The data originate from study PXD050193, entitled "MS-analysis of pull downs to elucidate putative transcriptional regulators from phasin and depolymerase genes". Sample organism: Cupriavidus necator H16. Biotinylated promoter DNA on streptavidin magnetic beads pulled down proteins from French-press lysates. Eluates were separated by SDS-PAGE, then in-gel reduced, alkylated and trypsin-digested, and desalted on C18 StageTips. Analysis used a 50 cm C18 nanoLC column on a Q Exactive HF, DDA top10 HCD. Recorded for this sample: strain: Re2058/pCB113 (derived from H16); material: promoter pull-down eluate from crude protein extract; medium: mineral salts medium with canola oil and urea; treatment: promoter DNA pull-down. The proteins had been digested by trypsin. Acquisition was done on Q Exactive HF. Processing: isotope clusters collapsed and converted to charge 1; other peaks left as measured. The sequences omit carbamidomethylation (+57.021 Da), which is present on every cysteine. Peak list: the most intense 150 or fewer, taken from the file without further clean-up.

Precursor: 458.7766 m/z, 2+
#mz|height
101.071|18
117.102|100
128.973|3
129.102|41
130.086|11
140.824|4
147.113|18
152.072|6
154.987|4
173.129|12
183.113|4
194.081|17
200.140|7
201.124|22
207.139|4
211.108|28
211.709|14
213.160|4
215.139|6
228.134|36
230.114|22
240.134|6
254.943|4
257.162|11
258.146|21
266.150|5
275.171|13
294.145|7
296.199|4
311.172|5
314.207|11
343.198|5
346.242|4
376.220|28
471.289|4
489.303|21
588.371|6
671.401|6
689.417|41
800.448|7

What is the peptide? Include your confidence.
  VQTVLTQK, probability 0.99

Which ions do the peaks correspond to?
y(1)-H2O (129.102), y(6) (689.417), b(2) (228.134), b(2)-NH3 (211.108), y(3) (376.220), internal-TV (201.124), internal-QT (230.114), y(4) (489.303), y(2)-NH3 (258.146), y(1) (147.113), Imm-Q (101.071), y(2) (275.171), internal-TV-CO (173.129), internal-TVL (314.207), y(1)-NH3 (130.086), y(2)-H2O (257.162), a(2) (200.140), y(7)-NH3 (800.448), y(5) (588.371), internal-LT (215.139), b(3)-H2O (311.172), internal-LTQ (343.198), internal-TV-H2O (183.113), y(4)-H2O (471.289), internal-TVL-H2O (296.199), internal-VL (213.160)